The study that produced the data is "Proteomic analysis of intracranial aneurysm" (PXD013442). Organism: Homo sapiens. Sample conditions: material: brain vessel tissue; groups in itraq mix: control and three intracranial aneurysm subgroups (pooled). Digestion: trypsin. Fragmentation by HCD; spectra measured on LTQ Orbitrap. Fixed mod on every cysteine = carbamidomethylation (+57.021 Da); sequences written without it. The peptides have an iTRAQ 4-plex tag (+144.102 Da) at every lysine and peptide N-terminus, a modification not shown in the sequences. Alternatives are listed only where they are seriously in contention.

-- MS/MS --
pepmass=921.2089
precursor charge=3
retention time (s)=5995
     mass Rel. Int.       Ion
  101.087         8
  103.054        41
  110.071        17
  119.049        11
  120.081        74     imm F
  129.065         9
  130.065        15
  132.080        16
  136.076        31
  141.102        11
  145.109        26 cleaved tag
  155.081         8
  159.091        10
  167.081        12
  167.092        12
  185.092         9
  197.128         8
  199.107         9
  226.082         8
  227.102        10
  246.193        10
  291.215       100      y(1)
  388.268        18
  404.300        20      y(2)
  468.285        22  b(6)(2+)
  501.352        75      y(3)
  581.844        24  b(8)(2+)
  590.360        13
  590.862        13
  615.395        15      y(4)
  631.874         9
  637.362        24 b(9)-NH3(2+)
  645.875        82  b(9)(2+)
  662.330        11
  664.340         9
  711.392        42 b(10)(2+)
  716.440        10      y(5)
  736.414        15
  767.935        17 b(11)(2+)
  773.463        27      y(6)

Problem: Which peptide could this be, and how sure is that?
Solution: KVTFNGLNQMIVIELGTNPLK 0.99

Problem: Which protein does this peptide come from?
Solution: Decorin (DCN, P07585), residues 167 to 187.

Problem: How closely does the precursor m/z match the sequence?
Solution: theoretical_mz=921.2052; error=+4.0 ppm.

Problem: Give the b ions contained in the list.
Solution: b6, b8, b9, b10 and b11.